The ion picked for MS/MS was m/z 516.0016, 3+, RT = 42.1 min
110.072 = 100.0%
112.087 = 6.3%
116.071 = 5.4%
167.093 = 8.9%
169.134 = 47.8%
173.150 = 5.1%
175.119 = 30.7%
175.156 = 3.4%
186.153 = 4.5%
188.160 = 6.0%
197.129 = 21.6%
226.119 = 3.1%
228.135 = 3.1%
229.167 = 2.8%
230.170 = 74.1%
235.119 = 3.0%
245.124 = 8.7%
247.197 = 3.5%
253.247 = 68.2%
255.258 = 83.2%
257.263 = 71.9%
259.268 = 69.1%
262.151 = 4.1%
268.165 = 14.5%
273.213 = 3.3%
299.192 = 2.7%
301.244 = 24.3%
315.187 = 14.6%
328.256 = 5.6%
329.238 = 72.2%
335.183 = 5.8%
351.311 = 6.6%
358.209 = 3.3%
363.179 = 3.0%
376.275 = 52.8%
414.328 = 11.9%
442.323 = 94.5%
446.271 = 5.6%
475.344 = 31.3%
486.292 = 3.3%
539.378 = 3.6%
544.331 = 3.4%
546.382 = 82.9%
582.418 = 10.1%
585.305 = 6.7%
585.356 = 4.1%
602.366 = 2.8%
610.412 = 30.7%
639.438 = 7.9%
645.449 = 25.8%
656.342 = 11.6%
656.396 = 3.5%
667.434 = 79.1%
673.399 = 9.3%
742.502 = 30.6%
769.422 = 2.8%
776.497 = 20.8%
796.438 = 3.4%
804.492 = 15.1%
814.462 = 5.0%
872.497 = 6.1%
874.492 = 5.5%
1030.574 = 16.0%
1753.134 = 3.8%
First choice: [+229.1629]-VIPAGHPVAVK[+229.1629] - 0.99
Bond coverage: 10 of 10
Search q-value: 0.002
Termini: one end was not made by the enzyme
Marked peaks: H immonium (110.072) | b2 (442.323) | y3 (546.382) | b5 (667.434) | cleaved tag (230.170) | b1 (329.238) | y1 (376.275) | internal PV-CO (169.134) | y2 (475.344) | b4 (610.412) | y5 (742.502) | y4 (645.449) | a1 (301.244) | internal PV (197.129) | a6 (776.497) | b6 (804.492) | internal PVA (268.165) | a2 (414.328) | a4 (582.418) | a5 (639.438) | b3 (539.378) | y9-NH3^2 (544.331) | internal PAG (226.119) | internal PAGH (363.179) | internal HP (235.119)

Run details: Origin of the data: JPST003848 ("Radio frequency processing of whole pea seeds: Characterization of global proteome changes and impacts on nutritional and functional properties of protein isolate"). The analysed material came from Lathyrus oleraceus subsp. oleraceus. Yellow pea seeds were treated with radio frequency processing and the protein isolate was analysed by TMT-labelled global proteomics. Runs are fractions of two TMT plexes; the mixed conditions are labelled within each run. Recorded for this sample: material: seed protein isolate. Protease for the digest: trypsin. Data acquired on Q Exactive.